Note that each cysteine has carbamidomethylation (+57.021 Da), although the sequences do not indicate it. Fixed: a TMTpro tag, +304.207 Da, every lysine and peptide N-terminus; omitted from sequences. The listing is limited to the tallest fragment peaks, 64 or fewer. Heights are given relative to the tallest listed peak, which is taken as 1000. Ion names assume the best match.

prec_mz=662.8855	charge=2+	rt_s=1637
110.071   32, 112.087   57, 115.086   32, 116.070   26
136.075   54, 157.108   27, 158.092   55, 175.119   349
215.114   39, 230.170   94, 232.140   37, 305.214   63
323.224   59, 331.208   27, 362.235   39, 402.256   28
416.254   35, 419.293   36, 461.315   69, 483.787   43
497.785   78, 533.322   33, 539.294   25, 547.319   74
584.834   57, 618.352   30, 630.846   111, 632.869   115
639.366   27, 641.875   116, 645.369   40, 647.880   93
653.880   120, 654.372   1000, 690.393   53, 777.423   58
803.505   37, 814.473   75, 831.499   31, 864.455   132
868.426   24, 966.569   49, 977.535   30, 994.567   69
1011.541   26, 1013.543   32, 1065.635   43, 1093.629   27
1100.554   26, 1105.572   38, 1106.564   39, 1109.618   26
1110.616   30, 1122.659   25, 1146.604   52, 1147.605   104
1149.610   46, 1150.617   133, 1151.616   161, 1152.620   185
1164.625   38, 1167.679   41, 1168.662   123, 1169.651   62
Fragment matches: Imm-R-NH3 at 112.087, Imm-Y at 136.075, y1-H2O at 157.108, y1-NH3 at 158.092, y1 at 175.119, y2-NH3 at 215.114, y2 at 232.140, intact tag at 305.214, y3 at 331.208, b5²⁺ at 416.254, b1 at 461.315, b6²⁺ at 497.785, b7²⁺ at 547.319, b3-NH3 at 618.352, precursor-H2O²⁺ at 653.880, precursor-NH3²⁺ at 654.372, y6 at 690.393, y7 at 777.423, a5 at 803.505, b5-NH3 at 814.473, b5 at 831.499, y8 at 864.455, a6 at 966.569, b6-NH3 at 977.535, b6 at 994.567, a7 at 1065.635, b7 at 1093.629
Putative peptide: RSSPVYVGR
Posterior probability: 99%
Modifications: only the fixed ones; Precursor mass error: -1.5 ppm; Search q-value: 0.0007; Protein: Protein-glutamine gamma-glutamyltransferase 2 (TGM2, P21980); Protein positions: 214-222; Protein's organism: Homo sapiens; Precursor neutral mass: 1323.756 Da; Residues whose order the peaks leave open: P4-V5

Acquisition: Biological source: Homo sapiens. Digestion enzyme: trypsin. Instrument: Orbitrap Exploris 480; fragmentation: HCD.